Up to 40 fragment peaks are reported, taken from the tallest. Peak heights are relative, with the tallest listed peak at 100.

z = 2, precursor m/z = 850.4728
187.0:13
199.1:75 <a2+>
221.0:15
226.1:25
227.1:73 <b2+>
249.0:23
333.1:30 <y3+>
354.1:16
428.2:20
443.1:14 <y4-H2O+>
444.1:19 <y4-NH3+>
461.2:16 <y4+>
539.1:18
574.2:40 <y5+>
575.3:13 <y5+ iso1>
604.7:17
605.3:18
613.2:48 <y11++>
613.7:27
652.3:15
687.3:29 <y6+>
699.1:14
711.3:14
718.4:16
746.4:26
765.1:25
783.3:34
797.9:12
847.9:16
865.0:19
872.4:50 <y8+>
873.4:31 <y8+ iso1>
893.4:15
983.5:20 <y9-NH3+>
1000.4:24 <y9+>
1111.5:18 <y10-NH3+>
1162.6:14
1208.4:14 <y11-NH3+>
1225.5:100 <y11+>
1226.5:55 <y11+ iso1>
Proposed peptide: LIFTPQQGQLLQGEK
Match probability: 99%
Modifications: none
Formula: C77H126N20O23
Share of listed intensity explained: 62%
Bonds covered: 8 of 14
Protein match: Oxidoreductase-like (Tery_0913, Q117L2)
Location: 260-274
Observed mass: 1698.931 Da

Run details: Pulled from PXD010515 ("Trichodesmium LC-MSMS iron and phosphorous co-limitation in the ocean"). This one is from Trichodesmium erythraeum IMS101. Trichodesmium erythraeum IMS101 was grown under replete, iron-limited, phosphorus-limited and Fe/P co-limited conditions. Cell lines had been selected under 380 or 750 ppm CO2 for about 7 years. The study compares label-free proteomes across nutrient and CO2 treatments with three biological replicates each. Digest: trypsin. Note that the instrument was Orbitrap Fusion. Fragment tolerance: 0.5 m/z.